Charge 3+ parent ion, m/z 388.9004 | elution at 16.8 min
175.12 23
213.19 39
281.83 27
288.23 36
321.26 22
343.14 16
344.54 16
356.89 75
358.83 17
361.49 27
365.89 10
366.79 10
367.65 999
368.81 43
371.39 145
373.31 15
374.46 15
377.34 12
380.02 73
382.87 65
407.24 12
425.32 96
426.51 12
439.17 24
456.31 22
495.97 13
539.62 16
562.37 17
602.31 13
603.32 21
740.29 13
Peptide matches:
* [TMT6plex]-LLM[Oxidation]HHIR: high
Modified residues: a TMT 6/10/11-plex tag on the N-terminus and oxidation on M3
Chemical formula: C49[13C]4H90N15[15N]O11S
Share of listed intensity explained: 19%
Bonds covered: 5 of 6
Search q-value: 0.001
Source protein: Dynamin-1-like protein (DNM1L, O00429)
Location: 292-298
Order not shown by the fragments: L1-L2
Identified fragments: 425.32 is y3 | 382.87 is precursor-18^3+ | 213.19 is y3^2+ | 288.23 is y2 | 281.83 is y4^2+ | 439.17 is b5^2+ | 175.12 is y1 | 456.31 is b2 | 603.32 is b3 | 426.51 is y3 isotope

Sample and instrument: Derived from Homo sapiens. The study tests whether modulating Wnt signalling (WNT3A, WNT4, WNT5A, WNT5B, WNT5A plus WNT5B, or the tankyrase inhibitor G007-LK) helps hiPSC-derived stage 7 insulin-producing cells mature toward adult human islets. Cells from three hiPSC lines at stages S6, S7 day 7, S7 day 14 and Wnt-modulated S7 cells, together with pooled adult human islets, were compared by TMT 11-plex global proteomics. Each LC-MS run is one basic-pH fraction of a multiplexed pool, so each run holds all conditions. The sample: run type: fraction series; material: hiPSC-derived pancreatic endocrine cells and adult pancreatic islets (mixed in TMT pool); extract: basic pH reversed-phase peptide fraction. Enzyme used for proteolysis: trypsin. Recorded with CID fragmentation (instrument: Orbitrap Fusion). The fragment scans are low resolution (about ±0.5 m/z).